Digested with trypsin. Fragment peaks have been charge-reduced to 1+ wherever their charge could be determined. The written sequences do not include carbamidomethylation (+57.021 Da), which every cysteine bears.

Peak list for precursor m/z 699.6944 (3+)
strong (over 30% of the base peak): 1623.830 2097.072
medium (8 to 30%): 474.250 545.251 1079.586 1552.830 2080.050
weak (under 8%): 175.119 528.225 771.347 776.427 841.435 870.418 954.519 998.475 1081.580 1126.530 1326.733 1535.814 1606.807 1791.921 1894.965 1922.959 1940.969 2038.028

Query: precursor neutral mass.
By the relation M = (m/z − 1.00728) × 3, M is 2096.061 Da.

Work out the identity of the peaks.
m/z 175.119: y1 +R
m/z 474.250: y4 +PAM
m/z 1326.733: y11
m/z 1552.830: y13 +PE
m/z 1940.969: y17
m/z 545.251: b5
m/z 771.347: b7 +PE
m/z 870.418: b8 +V
m/z 998.475: b9 +Q
m/z 1126.530: b10 +Q
m/z 1623.830: b14
m/z 1791.921: b16 +PA
m/z 1922.959: b17 +M
m/z 841.435: y7-17
m/z 954.519: y8-17
m/z 1535.814: y13-17
m/z 528.225: b5-17
m/z 1606.807: b14-17
m/z 1894.965: a17
m/z 2097.072: precursor

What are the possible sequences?
RAMADPEVQQILRDPAMR - 99%

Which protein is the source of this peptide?
Stress-induced-phosphoprotein 1 (LOC118265050, A0A9R0CYE0, Spodoptera frugiperda), residues 485 to 502; number of other genes with the same peptide: 2.

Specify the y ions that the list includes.
y1, y4, y11, y13 and y17.

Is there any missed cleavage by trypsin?
Yes; the enzyme missed 2, after R1 and R13.

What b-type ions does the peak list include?
b5, b7, b8, b9, b10, b14, b16 and b17.